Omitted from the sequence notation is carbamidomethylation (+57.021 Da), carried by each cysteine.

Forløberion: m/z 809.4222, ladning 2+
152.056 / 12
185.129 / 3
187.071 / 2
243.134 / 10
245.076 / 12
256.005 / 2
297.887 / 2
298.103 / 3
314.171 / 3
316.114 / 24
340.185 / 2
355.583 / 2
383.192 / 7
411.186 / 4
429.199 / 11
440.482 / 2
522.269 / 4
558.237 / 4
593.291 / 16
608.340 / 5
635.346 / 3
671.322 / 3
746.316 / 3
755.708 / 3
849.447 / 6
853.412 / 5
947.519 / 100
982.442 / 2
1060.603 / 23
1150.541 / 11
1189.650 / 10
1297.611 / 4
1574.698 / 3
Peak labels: {"608.340": "y(5)", "947.519": "y(8)", "1060.603": "y(9)", "1189.650": "y(10)", "245.076": "b(2)", "316.114": "b(3)", "429.199": "b(4)", "558.237": "b(5)", "671.322": "b(6)", "298.103": "b(3)-H2O", "411.186": "b(4)-H2O", "185.129": "internal-AL", "187.071": "internal-DA", "243.134": "internal-LE", "314.171": "internal-ALE", "340.185": "internal-EIP"}
Best hit: EDALEIPELSNFLK - 0.90
Elemental formula: C73H116N16O25; Share of listed intensity explained: 71%; Protein match: Piwi domain-containing protein (csr-1, H2KZD5); Protein positions: 270-283; Measured neutral mass: 1616.830 Da

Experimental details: Species of origin: Caenorhabditis elegans. Conditions of this sample: material: whole worm lysate, RNA bait pulldown; time: gravid adult; medium: NGM plates with E. coli HB101. Digestion of the proteins employed trypsin. Analysis was carried out on Q Exactive. Fragment m/z values are singly charged equivalents where a charge could be assigned, and as recorded otherwise.